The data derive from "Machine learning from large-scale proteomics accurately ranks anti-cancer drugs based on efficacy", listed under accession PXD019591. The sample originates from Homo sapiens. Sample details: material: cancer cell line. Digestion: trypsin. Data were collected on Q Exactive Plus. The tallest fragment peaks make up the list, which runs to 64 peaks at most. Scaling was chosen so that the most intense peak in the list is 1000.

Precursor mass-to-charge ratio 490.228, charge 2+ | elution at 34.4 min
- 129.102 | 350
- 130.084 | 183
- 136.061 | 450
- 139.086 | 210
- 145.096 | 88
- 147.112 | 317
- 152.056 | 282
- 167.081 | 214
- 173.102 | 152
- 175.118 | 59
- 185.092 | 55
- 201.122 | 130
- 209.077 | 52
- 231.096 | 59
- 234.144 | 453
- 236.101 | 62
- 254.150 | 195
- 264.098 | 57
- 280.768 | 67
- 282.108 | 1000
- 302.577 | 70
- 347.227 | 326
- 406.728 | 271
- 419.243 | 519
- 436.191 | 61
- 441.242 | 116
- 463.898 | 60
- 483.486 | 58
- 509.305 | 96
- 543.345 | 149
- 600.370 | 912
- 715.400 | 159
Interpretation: S(+79.97)PDGPVLSK (very strong, 99%)
Formula: C39H67N10O17P | Cleavages seen: 7 of 8 | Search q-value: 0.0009 | Residues the ladder does not order: P5-V6
Peaks accounted for: 147.112 [y1+] | 234.144 [y2+] | 347.227 [y3+] | 543.345 [y5+] | 600.370 [y6+] | 715.400 [y7+] | 406.728 [y8++] | 129.102 [y1-H2O+] | 130.084 [y1-NH3+] | 167.081 [b2-H3PO4+] | 282.108 [b3-H3PO4+] | 441.242 [precursor-H3PO4++] | 201.122 [internal-LS] | 254.150 [internal-GPV]